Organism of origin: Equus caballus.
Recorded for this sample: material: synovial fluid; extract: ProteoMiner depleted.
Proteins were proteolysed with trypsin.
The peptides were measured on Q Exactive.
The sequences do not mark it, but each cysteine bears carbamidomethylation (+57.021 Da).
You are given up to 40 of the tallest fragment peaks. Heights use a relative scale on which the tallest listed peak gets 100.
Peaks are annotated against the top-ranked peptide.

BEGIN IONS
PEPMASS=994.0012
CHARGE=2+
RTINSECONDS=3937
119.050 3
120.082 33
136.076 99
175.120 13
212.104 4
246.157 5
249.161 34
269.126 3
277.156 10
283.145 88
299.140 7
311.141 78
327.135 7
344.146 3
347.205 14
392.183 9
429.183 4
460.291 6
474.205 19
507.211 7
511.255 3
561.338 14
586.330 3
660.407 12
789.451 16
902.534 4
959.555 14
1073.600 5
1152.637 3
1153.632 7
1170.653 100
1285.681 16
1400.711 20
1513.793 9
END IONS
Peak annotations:
120.082	imm(F)
136.076	imm(Y)
175.120	y1+
212.104	internal PN
246.157	y2+
249.161	internal YI-CO
269.126	internal PNG
277.156	internal YI
283.145	a2+
299.140	internal YY-CO
311.141	b2+
327.135	internal YY
344.146	internal IDD
347.205	y3+
392.183	internal YID
460.291	y4+
474.205	b3+
507.211	internal YIDD
511.255	internal PNGLE
561.338	y5+
660.407	y6+
789.451	y7+
902.534	y8+
959.555	y9+
1073.600	y10+
1152.637	y11-H2O+
1153.632	y11-NH3+
1170.653	y11+
1285.681	y12+
1400.711	y13+
1513.793	y14+
Best candidate: FYYIDDPNGLEVTITAR (0.99)
Bonds covered: 15 of 16
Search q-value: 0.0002
Source protein: Complement C3 (C3, A0A9L0RG95)
Residues: 315-331
Stretches of unproven order: F1-Y2